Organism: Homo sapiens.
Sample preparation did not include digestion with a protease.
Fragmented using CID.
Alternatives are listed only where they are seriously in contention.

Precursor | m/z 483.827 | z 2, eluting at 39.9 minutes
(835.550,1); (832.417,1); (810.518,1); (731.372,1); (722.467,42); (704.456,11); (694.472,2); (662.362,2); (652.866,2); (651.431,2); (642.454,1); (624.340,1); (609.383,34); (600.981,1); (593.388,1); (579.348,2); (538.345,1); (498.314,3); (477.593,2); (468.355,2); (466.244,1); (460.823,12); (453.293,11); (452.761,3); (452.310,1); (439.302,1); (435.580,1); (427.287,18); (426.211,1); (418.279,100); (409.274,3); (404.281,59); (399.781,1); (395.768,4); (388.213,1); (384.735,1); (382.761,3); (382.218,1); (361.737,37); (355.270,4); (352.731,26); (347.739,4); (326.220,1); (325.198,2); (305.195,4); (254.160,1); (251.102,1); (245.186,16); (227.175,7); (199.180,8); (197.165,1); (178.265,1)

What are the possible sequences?
PARVKGLII [0.85]

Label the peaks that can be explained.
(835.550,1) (b8+); (832.417,1) (?); (810.518,1) (?); (731.372,1) (?); (722.467,42) (b7+); (704.456,11) (b7-H2O+); (694.472,2) (a7+); (662.362,2) (?); (652.866,2) (?); (651.431,2) (?); (642.454,1) (y6+); (624.340,1) (?); (609.383,34) (b6+); (600.981,1) (?); (593.388,1) (?); (579.348,2) (?); (538.345,1) (?); (498.314,3) (?); (477.593,2) (?); (468.355,2) (?); (466.244,1) (?); (460.823,12) (?); (453.293,11) (?); (452.761,3) (?); (452.310,1) (?); (439.302,1) (?); (435.580,1) (?); (427.287,18) (?); (426.211,1) (?); (418.279,100) (b8++); (409.274,3) (b8-H2O++); (404.281,59) (?); (399.781,1) (y7++); (395.768,4) (?); (388.213,1) (?); (384.735,1) (?); (382.761,3) (?); (382.218,1) (?); (361.737,37) (b7++); (355.270,4) (?); (352.731,26) (b7-H2O++); (347.739,4) (?); (326.220,1) (?); (325.198,2) (b3+); (305.195,4) (b6++); (254.160,1) (?); (251.102,1) (?); (245.186,16) (y2+); (227.175,7) (y2-H2O+); (199.180,8) (?); (197.165,1) (?); (178.265,1) (?)

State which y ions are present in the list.
y2, y6 and y7.

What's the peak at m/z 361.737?
The ion observed at m/z 361.737 is b7++. It represents the first 7 residues (PARVKGL), charge 2+.